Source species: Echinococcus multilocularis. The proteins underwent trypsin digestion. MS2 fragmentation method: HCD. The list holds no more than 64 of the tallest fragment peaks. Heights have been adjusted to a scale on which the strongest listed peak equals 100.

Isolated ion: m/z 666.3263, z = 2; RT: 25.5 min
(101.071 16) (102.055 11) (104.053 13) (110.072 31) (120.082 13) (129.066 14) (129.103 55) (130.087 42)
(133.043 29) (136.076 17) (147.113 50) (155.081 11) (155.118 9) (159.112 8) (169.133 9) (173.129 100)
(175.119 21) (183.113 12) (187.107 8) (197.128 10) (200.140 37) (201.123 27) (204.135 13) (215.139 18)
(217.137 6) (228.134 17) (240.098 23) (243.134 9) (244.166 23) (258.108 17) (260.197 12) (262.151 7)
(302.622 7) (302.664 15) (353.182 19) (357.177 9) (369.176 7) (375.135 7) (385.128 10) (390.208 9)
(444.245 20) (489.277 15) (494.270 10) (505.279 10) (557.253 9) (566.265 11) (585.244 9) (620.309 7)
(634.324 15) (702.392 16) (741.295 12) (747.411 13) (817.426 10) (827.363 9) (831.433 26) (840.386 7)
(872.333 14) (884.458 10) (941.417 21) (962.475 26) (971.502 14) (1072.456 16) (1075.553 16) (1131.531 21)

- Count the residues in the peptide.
  A total of 11 residues.

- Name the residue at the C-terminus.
  K, that is, lysine.

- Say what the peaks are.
  102.055 Imm-E; 104.053 Imm-M; 110.072 Imm-H; 129.103 y(1)-H2O; 130.087 y(1)-NH3; 133.043 Imm-C(cam); 147.113 y(1); 173.129 a(2); 183.113 b(2)-H2O; 201.123 b(2); 215.139 internal-IE-CO; 243.134 internal-IE; 260.197 y(2); 357.177 internal-IEN; 375.135 internal-ENM; 385.128 internal-C[+57.0215]SH; 505.279 y(4); 557.253 a(5); 566.265 y(9)²⁺; 585.244 b(5); 634.324 y(5); 747.411 y(6); 827.363 b(7); 884.458 y(7); 941.417 b(8); 971.502 y(8); 1072.456 b(9); 1131.531 y(9)

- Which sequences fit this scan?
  {"TVC[+57.0215]SHIENMIK": "99%"}
Probable second peptide in the scan: EQLMENVVQSR [z=2] - 175.119 y(1); 258.108 b(2); 262.151 y(2); 390.208 y(3); 489.277 y(4); 702.392 y(6); 831.433 y(7); 962.475 y(8); 1075.553 y(9)